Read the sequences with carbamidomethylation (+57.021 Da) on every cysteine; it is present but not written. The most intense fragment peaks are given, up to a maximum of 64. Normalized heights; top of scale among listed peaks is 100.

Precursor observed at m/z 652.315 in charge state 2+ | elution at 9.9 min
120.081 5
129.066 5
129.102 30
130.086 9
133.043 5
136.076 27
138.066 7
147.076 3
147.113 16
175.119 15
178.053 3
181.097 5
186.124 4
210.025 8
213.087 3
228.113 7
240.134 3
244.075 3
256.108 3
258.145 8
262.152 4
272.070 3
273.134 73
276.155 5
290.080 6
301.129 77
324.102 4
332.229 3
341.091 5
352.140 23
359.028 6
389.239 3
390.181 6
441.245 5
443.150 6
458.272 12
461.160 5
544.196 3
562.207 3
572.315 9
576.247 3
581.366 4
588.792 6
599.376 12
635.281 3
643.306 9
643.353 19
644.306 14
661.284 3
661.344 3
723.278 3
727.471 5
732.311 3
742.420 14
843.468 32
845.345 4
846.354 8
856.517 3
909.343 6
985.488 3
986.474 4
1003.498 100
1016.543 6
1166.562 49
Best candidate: HYCTVANPVSR, firm
Formula: C55H86N18O17S; Intensity explained: 65%; Cleavages seen: 9 of 10; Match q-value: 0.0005; Organism: Homo sapiens
Ion assignments:
- imm(C(cam)), 133.043
- imm(Y), 136.076
- y1+, 175.119
- y2+, 262.152
- a2+, 273.134
- b2+, 301.129
- internal YC, 324.102
- y4-NH3+, 441.245
- b3-H2O+, 443.150
- y4+, 458.272
- b3+, 461.160
- b4-H2O+, 544.196
- b4+, 562.207
- y5+, 572.315
- precursor-H2O++, 643.306
- y6+, 643.353
- b6+, 732.311
- y7+, 742.420
- y8+, 843.468
- b7+, 846.354
- y9-H2O+, 985.488
- y9-NH3+, 986.474
- y9+, 1003.498
- y10+, 1166.562
Another precursor seems to contribute: ECCEKPLLEK (2+), giving y1+ 147.113, y2+ 276.155, b2+ 290.080, y3+ 389.239, y5+ 599.376, y6+ 727.471, y7+ 856.517, y8+ 1016.543

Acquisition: Species sampled: Homo sapiens. The sample: material: oocyte (single cell); time: metaphase II; treatment: in vivo maturation. Digestion protease: trypsin. MS/MS on Q Exactive HF, fragmentation by HCD.